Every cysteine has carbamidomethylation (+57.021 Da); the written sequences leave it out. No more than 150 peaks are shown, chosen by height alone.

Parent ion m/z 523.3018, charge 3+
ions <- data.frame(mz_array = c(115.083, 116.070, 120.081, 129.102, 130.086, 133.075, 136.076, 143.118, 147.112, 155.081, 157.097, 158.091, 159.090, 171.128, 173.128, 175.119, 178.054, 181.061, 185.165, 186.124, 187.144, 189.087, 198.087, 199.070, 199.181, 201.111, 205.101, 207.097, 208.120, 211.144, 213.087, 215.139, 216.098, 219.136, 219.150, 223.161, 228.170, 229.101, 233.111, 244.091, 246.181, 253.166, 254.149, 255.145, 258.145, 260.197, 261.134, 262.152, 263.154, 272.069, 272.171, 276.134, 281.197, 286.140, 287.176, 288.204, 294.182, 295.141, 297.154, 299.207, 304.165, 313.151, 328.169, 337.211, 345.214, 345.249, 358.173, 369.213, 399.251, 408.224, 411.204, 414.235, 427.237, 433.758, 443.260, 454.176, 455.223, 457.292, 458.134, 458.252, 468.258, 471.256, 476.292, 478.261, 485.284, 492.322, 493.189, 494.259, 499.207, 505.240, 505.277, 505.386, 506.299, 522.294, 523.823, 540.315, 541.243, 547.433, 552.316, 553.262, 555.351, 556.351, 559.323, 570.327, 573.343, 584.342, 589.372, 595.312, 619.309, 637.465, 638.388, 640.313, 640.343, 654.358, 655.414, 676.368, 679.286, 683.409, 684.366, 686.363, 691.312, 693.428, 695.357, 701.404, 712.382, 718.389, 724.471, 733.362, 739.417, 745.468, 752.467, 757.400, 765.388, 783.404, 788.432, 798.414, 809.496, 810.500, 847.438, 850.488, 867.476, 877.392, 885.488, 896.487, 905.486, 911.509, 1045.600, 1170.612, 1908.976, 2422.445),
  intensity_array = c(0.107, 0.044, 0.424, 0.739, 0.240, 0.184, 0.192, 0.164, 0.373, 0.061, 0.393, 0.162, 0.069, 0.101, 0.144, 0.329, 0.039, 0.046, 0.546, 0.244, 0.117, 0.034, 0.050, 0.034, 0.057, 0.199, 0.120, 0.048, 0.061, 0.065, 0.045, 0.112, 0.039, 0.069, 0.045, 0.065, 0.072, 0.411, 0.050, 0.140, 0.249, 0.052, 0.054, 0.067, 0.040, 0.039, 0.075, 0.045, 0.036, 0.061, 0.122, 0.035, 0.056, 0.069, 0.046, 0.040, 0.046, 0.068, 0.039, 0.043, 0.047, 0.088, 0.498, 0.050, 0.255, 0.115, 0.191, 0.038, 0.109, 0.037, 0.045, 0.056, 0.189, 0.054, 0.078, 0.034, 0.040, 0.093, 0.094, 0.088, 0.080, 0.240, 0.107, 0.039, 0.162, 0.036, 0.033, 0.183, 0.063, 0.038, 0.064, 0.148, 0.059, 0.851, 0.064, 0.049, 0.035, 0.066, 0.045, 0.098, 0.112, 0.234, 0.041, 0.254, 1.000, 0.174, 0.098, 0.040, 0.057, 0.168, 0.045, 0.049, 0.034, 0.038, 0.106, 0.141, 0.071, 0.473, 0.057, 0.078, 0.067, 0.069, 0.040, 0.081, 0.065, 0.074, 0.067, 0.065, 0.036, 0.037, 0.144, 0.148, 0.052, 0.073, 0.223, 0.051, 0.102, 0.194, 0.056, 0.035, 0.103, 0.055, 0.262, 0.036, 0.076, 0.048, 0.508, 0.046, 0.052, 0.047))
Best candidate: VLGKGDLPSQPMVVK, probability 0.98
Precursor mass error: +2.1 ppm | Share of listed intensity explained: 36% | Measured neutral mass: 1566.884 Da
Matched peaks: y2-NH3²⁺ 115.083, y1-H2O 129.102, y1-NH3 130.086, y1 147.112, y3²⁺ 173.128, a2 185.165, b5-H2O²⁺ 219.150, y2-H2O 228.170, y2 246.181, int. GDL 286.140, y5²⁺ 287.176, int. PSQ-H2O 295.141, int. LGK 299.207, int. PSQ 313.151, int. PMV 328.169, y3 345.249, int. GKGD 358.173, int. KGDL 414.235, int. PMVV 427.237, y4 476.292, int. PSQPM 541.243, b6-H2O 552.316, b6 570.327, y5 573.343, int. PSQPMV 640.313, a7 655.414, b7 683.409, y6-NH3 684.366, y6 701.404, y7 788.432, y8 885.488, y11 1170.612

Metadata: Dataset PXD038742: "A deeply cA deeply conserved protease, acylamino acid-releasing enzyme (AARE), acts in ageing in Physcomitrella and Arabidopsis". Protonema extracts; anti-GFP (GFP-Trap) immunoprecipitation of Citrine-tagged AARE; SDS-PAGE band excision or on-bead trypsin digestion, C18 StageTips; nanoLC-MS/MS on Orbitrap Q Exactive Plus; Mascot and MaxQuant label-free quantification. Sample conditions: organism: Physcomitrella patens. Protein cleavage by trypsin.